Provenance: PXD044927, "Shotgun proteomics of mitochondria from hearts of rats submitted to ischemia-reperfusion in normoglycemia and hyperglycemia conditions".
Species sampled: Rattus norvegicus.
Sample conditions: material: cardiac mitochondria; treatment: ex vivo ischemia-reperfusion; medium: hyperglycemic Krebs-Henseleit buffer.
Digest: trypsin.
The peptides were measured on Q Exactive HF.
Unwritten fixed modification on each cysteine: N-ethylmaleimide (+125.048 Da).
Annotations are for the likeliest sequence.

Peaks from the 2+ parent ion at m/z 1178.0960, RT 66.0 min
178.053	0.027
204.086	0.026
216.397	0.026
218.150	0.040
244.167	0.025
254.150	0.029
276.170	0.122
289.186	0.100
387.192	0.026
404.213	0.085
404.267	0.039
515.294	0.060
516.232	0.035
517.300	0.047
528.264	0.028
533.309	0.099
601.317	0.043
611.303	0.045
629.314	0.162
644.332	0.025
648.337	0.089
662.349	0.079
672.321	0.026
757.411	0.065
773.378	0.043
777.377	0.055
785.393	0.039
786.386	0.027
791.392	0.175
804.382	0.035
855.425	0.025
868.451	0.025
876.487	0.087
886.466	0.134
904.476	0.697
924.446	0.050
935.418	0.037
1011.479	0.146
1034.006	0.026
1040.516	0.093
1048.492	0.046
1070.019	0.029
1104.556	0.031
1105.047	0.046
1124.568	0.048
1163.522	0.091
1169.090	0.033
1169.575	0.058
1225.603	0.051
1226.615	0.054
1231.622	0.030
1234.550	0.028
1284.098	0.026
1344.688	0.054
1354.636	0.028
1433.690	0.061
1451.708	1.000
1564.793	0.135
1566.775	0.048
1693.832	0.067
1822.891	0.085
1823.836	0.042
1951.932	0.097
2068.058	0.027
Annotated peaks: y2 218.150, y3 289.186, y4 404.213, y5 517.300, y6 648.337, y7 777.377, y8 924.446, y9 1011.479, y10 1124.568, y11 1225.603, y12 1354.636, y13 1451.708, y14 1564.793, y15 1693.832, y16 1822.891, y17 1951.932, y18++ 1040.516, y19++ 1104.556, b2 276.170, b3 404.267, b4 533.309, b5 662.349, b6 791.392, b7 904.476, b10 1231.622, b11 1344.688, b17++ 1034.006, b19++ 1105.047, y4-NH3 387.192, y13-H2O 1433.690, b4-H2O 515.294, b5-H2O 644.332, b6-H2O 773.378, b7-H2O 886.466, a7 876.487, precursor-H2O++ 1169.090, precursor-NH3++ 1169.575, KEEE internal 516.232, PETIS internal 528.264, y11 isotope 1226.615
Peptide call: FKKEEEIPETISFEMLDAAK (confidence 99%)
Modified residues: none
Error: +2.5 ppm
Share of listed intensity explained: 81%
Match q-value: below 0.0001
Residues the ladder does not order: none